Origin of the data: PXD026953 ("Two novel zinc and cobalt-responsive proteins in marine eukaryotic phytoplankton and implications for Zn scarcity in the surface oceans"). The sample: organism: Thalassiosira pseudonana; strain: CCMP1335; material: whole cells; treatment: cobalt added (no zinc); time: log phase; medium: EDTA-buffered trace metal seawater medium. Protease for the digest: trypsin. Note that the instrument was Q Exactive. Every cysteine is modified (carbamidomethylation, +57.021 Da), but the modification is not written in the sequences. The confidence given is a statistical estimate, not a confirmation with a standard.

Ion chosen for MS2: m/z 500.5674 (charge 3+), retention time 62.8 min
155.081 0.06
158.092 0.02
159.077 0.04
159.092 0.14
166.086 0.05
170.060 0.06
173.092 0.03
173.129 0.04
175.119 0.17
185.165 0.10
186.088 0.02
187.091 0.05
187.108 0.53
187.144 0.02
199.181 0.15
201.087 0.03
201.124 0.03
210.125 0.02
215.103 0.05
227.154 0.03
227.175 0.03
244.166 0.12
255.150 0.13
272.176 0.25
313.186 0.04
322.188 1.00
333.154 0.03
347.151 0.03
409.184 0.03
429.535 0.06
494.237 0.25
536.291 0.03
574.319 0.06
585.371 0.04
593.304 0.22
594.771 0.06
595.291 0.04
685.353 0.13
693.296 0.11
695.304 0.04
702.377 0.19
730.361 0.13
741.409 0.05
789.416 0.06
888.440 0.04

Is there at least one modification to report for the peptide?
No, none.

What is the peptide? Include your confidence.
#1 DVPGTGNEHVGDFR (confidence 0.99)

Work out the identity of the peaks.
155.08 → internal PG
158.09 → y1-NH3
159.08 → internal GT
175.12 → y1
187.11 → a2
215.10 → b2
322.19 → y2
409.18 → internal HVGD
494.24 → y4
593.30 → y5
594.77 → y11(2+)
730.36 → y6

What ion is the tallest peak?
mz=322.188; ion=y2; description=the last 2 residues (FR), charge 1+

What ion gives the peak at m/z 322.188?
Ion: y2. m/z: 322.188. Corresponds to the last 2 residues (FR), charge 1+.

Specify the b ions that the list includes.
b2.

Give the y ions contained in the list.
y1, y2, y4, y5, y6 and y11.